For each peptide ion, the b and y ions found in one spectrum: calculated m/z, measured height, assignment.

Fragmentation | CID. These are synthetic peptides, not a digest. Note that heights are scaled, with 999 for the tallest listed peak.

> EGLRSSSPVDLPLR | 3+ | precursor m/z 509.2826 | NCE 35
	193.132, 20 <y3 2+>
	249.674, 20 <y4 2+>
	288.203, 20 <y2>
	307.187, 30 <y5 2+>
	385.256, 569 <y3>
	405.248, 999 <y7 2+>
	407.706, 130 <b8 2+>
	448.764, 310 <y8 2+>
	457.241, 290 <b9 2+>
	498.340, 200 <y4>
	514.754, 40 <b10 2+>
	571.296, 170 <b11 2+>
	613.367, 929 <y5>
	630.321, 20 <b6>
	670.388, 20 <y12 2+>
	712.435, 90 <y6>
	717.353, 180 <b7>
	809.488, 110 <y7>
	896.520, 20 <y8>
	913.474, 20 <b9>

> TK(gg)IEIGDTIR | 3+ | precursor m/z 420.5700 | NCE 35
	172.600, 50 <b2 2+>
	175.119, 60 <y1>
	195.129, 30 <y3 2+>
	252.642, 100 <y4 2+>
	281.153, 250 <y5 2+>
	288.203, 150 <y2>
	293.663, 80 <b4 2+>
	337.695, 390 <y6 2+>
	344.193, 210 <b2>
	350.205, 609 <b5 2+>
	378.716, 500 <b6 2+>
	389.251, 370 <y3>
	402.217, 100 <y7 2+>
	436.230, 190 <b7 2+>
	457.277, 80 <b3>
	458.759, 410 <y8 2+>
	486.753, 190 <b8 2+>
	504.278, 589 <y4>
	543.295, 320 <b9 2+>
	561.299, 999 <y5>
	579.828, 20 <y9 2+>
	586.320, 739 <b4>
	674.383, 100 <y6>
	699.404, 410 <b5>
	756.425, 50 <b6>
	871.452, 10 <b7>

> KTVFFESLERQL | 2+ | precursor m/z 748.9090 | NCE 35
	230.150, 40 <b2>
	260.160, 30 <y2>
	329.218, 60 <b3>
	376.703, 20 <b6 2+>
	416.262, 360 <y3>
	476.287, 120 <b4>
	476.761, 50 <b8 2+>
	511.269, 10 <y8 2+>
	545.304, 400 <y4>
	584.803, 30 <y9 2+>
	619.332, 300 <b10 2+>
	623.355, 210 <b5>
	634.338, 50 <y10 2+>
	658.388, 230 <y5>
	683.362, 889 <b11 2+>
	684.862, 90 <y11 2+>
	745.420, 30 <y6>
	839.430, 90 <b7>
	874.463, 779 <y7>
	952.514, 220 <b8>
	1021.531, 999 <y8>
	1081.556, 270 <b9>
	1168.600, 829 <y9>
	1237.658, 230 <b10>
	1267.668, 549 <y10>
	1368.716, 619 <y11>

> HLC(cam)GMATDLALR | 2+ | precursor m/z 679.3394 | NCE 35
	251.150, 250 <b2>
	288.203, 40 <y2>
	359.240, 30 <y3>
	386.167, 30 <b7 2+>
	411.181, 40 <b3>
	468.202, 30 <b4>
	472.324, 240 <y4>
	500.223, 20 <b9 2+>
	554.268, 20 <y10 2+>
	587.351, 40 <y5>
	592.284, 30 <b11 2+>
	599.243, 80 <b5>
	610.810, 70 <y11 2+>
	670.280, 739 <b6>
	688.399, 60 <y6>
	759.436, 110 <y7>
	771.328, 10 <b7>
	886.355, 190 <b8>
	890.476, 50 <y8>
	947.498, 290 <y9>
	999.439, 30 <b9>
	1070.476, 50 <b10>
	1107.529, 999 <y10>
	1183.560, 70 <b11>
	1220.613, 110 <y11>

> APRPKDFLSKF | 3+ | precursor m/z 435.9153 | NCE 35
	166.086, 277 <y1>
	275.677, 169 <b5 2+>
	294.181, 77 <y2>
	321.186, 92 <y5 2+>
	325.198, 138 <b3>
	333.190, 738 <b6 2+>
	378.700, 61 <y6 2+>
	381.213, 323 <y3>
	406.724, 492 <b7 2+>
	422.251, 31 <b4>
	463.266, 184 <b8 2+>
	491.274, 61 <y8 2+>
	494.297, 569 <y4>
	506.782, 215 <b9 2+>
	550.346, 492 <b5>
	569.324, 169 <y9 2+>
	570.830, 999 <b10 2+>
	617.851, 538 <y10 2+>
	641.366, 353 <y5>
	665.373, 215 <b6>
	756.393, 154 <y6>
	812.441, 15 <b7>
	925.525, 92 <b8>
	1012.557, 31 <b9>

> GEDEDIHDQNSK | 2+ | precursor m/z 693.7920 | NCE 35
	234.145, 44 <y2>
	302.098, 66 <b3>
	348.188, 110 <y3>
	398.659, 11 <b7 2+>
	421.212, 44 <y7 2+>
	431.141, 44 <b4>
	476.246, 285 <y4>
	478.725, 22 <y8 2+>
	543.247, 230 <y9 2+>
	546.168, 176 <b5>
	577.223, 22 <b10 2+>
	591.273, 999 <y5>
	600.760, 549 <y10 2+>
	620.739, 33 <b11 2+>
	659.252, 340 <b6>
	665.281, 99 <y11 2+>
	728.332, 615 <y6>
	796.311, 648 <b7>
	841.416, 395 <y7>
	911.338, 582 <b8>
	956.443, 220 <y8>
	1039.396, 154 <b9>
	1085.486, 22 <y9>
	1153.439, 77 <b10>
	1200.513, 77 <y10>
	1240.471, 77 <b11>

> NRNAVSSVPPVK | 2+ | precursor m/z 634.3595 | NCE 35
	246.181, 10 <y2>
	271.151, 20 <b2>
	343.234, 70 <y3>
	440.287, 789 <y4>
	463.246, 20 <b9 2+>
	511.773, 30 <b10 2+>
	539.355, 30 <y5>
	555.300, 60 <b5>
	561.307, 20 <b11 2+>
	577.338, 30 <y11 2+>
	626.387, 150 <y6>
	642.332, 10 <b6>
	713.419, 60 <y7>
	729.364, 60 <b7>
	812.488, 30 <y8>
	828.432, 999 <b8>
	883.525, 20 <y9>
	925.485, 20 <b9>
	997.568, 30 <y10>
	1121.606, 90 <b11>

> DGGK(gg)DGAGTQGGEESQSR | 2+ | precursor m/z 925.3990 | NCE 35
	262.151, 20 <y2>
	390.210, 40 <y3>
	472.215, 130 <b4>
	477.242, 230 <y4>
	529.729, 20 <b11 2+>
	587.242, 330 <b5>
	606.284, 210 <y5>
	644.263, 50 <b6>
	715.301, 180 <b7>
	735.327, 70 <y6>
	772.322, 70 <b8>
	792.348, 160 <y7>
	810.864, 180 <y15 2+>
	838.343, 10 <b17 2+>
	839.375, 200 <y16 2+>
	849.370, 589 <y8>
	867.885, 999 <y17 2+>
	873.370, 100 <b9>
	977.428, 260 <y9>
	1001.428, 170 <b10>
	1058.450, 40 <b11>
	1078.476, 140 <y10>
	1115.471, 40 <b12>
	1135.497, 629 <y11>
	1206.535, 110 <y12>
	1244.514, 70 <b13>
	1263.556, 619 <y13>
	1373.556, 90 <b14>
	1378.583, 250 <y14>
	1460.588, 20 <b15>
	1588.647, 20 <b16>
	1675.679, 50 <b17>